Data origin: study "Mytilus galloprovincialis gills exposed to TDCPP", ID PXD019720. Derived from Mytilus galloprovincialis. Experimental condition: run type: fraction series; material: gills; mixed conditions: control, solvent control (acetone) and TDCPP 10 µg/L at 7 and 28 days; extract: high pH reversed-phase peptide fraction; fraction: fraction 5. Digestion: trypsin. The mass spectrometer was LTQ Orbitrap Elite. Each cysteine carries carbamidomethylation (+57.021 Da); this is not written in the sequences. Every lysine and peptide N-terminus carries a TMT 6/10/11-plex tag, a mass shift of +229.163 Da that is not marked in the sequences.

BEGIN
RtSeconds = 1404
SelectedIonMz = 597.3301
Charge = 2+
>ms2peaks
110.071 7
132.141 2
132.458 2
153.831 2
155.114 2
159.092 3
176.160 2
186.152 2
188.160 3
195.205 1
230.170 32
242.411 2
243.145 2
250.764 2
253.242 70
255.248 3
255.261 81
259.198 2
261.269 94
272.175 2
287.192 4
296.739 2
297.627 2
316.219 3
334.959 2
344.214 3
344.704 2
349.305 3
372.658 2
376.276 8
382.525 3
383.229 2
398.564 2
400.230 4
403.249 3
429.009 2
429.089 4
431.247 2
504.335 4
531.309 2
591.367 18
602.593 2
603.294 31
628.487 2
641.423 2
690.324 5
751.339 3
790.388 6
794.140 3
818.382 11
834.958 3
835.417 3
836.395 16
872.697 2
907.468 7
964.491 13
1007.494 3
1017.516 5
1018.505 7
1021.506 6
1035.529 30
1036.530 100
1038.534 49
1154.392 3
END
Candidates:
* GGSGDSQK	90%
Modifications: only the fixed ones
Molecular formula: C43[13C]8H86N12[15N]2O18
Calculated monoisotopic mass: 1192.6454 Da
Mass error: +0.2 ppm
Explained intensity: 20%
Order taken from the database: G4-D5
Ion assignments: 230.17 intact tag; 259.20 a1; 287.19 b1; 316.22 a2; 344.21 b2; 376.28 y1; 403.25 a3; 431.25 b3; 504.34 y2; 591.37 y3; 603.29 b5; 690.32 b6; 790.39 a7; 818.38 b7; 907.47 y7